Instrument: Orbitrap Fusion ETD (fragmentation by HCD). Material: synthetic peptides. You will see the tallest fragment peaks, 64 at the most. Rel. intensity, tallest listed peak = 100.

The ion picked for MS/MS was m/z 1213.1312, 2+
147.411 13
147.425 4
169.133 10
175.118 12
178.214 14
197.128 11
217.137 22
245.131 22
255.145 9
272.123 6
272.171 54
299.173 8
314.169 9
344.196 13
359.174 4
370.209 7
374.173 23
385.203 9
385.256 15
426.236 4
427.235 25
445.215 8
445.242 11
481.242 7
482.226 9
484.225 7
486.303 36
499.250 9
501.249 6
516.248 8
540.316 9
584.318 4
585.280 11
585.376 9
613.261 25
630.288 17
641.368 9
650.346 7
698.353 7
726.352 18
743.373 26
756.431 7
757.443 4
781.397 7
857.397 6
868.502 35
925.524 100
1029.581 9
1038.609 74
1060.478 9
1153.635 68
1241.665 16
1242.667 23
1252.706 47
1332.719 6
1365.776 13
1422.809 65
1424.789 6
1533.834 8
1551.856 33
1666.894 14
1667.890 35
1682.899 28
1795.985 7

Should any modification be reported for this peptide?
No, nothing to report.

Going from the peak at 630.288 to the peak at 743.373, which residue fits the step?
The distance between the peaks is 113.085, which fits the residue mass of leucine or isoleucine (L/I), 113.084.

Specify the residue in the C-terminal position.
R = arginine.

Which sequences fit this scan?
MLEAANLMEGLVDIGPWVTLPR
P(correct): 0.99

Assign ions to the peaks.
175.118: y1 | 217.137: a2 | 245.131: b2 | 255.145: y2-NH3 | 272.123: int(EAA) | 272.171: y2 | 299.173: int(ANL) | 314.169: int(LEA) | 359.174: int(NLM) | 370.209: int(AANL) | 374.173: b3 | 385.203: int(LEAA) | 385.256: y3 | 445.215: b4 | 486.303: y4 | 516.248: b5 | 585.376: y5 | 613.261: b6-NH3 | 630.288: b6 | 726.352: b7-NH3 | 743.373: b7 | 857.397: b8-NH3 | 868.502: y7 | 925.524: y8 | 1038.609: y9 | 1060.478: b10 | 1153.635: y10 | 1252.706: y11 | 1365.776: y12 | 1422.809: y13 | 1533.834: y14-H2O | 1551.856: y14 | 1682.899: y15 | 1795.985: y16
Likely interfering peptide: TVPVFTLPSQLPDFLGALQQPR (2+), giving 641.368: y5 | 1029.581: y9 | 1241.665: y11 | 1666.894: y15